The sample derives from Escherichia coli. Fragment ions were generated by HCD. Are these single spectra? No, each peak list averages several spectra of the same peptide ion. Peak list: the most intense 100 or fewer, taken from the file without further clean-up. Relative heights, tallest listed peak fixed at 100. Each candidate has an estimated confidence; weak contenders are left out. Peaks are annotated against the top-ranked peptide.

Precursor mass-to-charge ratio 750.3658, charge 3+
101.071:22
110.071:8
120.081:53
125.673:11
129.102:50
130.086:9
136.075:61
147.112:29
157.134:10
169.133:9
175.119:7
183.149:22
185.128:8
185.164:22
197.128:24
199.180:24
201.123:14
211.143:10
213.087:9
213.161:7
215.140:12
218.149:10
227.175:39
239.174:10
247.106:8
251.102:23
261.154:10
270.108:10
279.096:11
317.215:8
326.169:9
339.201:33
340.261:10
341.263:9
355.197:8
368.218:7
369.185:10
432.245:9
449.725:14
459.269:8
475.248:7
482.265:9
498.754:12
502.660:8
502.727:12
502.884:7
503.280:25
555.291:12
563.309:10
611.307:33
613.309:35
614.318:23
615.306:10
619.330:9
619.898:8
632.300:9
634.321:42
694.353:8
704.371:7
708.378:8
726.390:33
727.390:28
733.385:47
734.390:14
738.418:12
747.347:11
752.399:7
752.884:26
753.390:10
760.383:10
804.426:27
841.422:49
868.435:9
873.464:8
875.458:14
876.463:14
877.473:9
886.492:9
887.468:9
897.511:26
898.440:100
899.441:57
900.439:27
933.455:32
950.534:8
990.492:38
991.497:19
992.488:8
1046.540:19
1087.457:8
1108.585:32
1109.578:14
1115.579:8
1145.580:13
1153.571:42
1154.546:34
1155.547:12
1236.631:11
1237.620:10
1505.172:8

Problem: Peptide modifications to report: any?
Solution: Modified: yes (oxidation on M4).

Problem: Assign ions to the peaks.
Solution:
y1 +K	147.112
y2 +A	218.149
y3 +V	317.215
y4 +D	432.245
y5 +A	503.280
y6 +M	634.321
y7 +V	733.385
y8 +A	804.426
y9 +A	875.458
y10 +D	990.492
b2 +PD	213.087
b3 +L	326.169
y1-H2O	129.102
y1-NH3	130.086
y2-NH3	201.123
y12-H2O++	632.300
internal DGP	270.108
internal PLQ	339.201
Imm-Q	101.071
Imm-Y	136.075
y7 isotope	734.390
y9 isotope	876.463
y9 2nd isotope	877.473
y10 isotope	991.497
y10 2nd isotope	992.488

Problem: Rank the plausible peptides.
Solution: PDLM[+15.9949]IDGPLQYDAAVMADVAK, 98%